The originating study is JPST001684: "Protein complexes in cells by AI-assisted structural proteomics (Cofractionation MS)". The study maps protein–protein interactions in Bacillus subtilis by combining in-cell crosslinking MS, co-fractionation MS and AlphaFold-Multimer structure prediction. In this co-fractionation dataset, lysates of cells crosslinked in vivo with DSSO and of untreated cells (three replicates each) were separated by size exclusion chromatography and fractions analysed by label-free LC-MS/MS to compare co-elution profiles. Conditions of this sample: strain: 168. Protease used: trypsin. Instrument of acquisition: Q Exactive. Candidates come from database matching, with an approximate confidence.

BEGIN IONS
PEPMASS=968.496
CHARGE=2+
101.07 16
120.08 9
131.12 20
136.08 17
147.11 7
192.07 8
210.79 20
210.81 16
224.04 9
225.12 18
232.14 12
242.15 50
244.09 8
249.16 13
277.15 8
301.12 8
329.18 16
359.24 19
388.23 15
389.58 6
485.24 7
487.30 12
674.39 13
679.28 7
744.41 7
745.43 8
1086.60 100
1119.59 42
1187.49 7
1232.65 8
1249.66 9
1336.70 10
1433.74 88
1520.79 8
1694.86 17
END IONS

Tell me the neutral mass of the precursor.
1934.977 Da, obtained as 2 × (m/z − 1.00728).

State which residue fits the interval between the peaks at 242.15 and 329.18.
Measured gap 87.03 versus residue mass 87.03: a match to serine (S).

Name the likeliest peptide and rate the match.
LQSSSPSYPIMASLDIAR
Chance of being right: 0.99
Other possibilities: n/a

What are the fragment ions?
  1086.60 y10
  1433.74 y13
  242.15 b2
  359.24 y3
  225.12 b2-NH3
  1694.86 y16
  136.08 imm Y
  101.07 imm Q
  329.18 b3
  674.39 y6
  1336.70 y12
  1249.66 y11
  1520.79 y14
  1232.65 y11-NH3
  745.43 y7
  485.24 b5-H2O

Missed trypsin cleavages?
Zero missed sites.

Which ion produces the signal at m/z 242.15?
That's b2 at m/z 242.15, in other words the first 2 residues (LQ), charge 1+.

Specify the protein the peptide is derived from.
Uncharacterized protein YaaO (yaaO, P37536), residues 253 to 270.

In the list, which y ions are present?
y3, y6, y7, y10, y11, y12, y13, y14 and y16.